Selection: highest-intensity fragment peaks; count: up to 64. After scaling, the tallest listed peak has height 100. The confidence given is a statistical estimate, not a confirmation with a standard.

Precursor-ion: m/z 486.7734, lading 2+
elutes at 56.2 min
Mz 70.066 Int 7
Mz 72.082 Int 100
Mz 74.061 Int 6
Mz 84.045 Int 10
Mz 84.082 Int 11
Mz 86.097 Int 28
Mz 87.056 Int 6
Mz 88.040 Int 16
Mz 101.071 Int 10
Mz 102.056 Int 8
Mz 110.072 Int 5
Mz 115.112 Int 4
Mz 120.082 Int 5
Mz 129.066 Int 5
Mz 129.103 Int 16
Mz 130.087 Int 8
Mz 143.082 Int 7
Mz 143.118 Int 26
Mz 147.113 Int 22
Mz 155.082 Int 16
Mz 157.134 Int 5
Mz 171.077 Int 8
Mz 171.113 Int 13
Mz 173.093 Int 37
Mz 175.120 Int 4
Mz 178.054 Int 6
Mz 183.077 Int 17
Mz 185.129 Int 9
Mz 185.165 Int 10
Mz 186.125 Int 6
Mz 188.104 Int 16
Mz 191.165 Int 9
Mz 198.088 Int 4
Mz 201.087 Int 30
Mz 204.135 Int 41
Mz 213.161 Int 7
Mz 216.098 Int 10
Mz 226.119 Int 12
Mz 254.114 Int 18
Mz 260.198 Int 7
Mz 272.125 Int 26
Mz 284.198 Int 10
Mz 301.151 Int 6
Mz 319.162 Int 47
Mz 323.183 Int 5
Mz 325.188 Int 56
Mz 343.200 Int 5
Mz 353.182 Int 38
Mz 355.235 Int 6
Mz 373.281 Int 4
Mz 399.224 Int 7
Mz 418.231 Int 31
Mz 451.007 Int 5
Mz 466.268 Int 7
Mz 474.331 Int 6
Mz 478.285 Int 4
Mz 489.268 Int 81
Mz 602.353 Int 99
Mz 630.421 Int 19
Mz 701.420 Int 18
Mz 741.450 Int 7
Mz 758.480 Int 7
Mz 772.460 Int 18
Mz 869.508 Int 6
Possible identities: {"EAAVLAVDGK": "99%"}
Modifications: none
Formula: C42H73N11O15
Precursor mass error: +3.6 ppm
Explained intensity: 76%
Bond coverage: 8 of 9
Protein: Probable non-ribosomal peptide synthetase (PA2402, Q9I179)
Residues: 934-943
Observed mass: 971.532 Da
Residues the ladder does not order: E1-A2
Peak identities:
72.08: Imm-V
602.35: y6
489.27: y5
319.16: y3
204.14: y2
353.18: b4-H2O
173.09: a2
418.23: y4
201.09: b2
86.10: Imm-L/I
143.12: AV-CO internal
272.13: b3
147.11: y1
772.46: y8
254.11: b3-H2O
701.42: y7
183.08: b2-H2O
88.04: Imm-D
129.10: y1-H2O
171.11: AV internal
84.08: Imm-K-NH3
284.20: AVL internal
84.05: Imm-E-H2O
185.17: VL-CO internal
185.13: LA internal
102.06: a1
130.09: y1-NH3
466.27: b5-H2O
143.08: AA internal
213.16: VL internal
399.22: LAVD internal
301.15: y3-H2O
355.24: AAVL internal
186.13: y2-H2O
157.13: LA-CO internal
Apparently also in the isolation window: NTQGVTLIK, 2+, precursor 487.29. Ions: b2 216.10, y2 260.20, y3 373.28, y4 474.33, y6 630.42, y7 758.48

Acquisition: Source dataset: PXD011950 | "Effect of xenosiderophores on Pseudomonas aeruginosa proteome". The biological source of the sample is Pseudomonas aeruginosa PAO1. Sample details: strain: PAO1; material: cell lysate; medium: iron-starvation medium. For digestion, trypsin was used. Spectra were acquired on Q Exactive.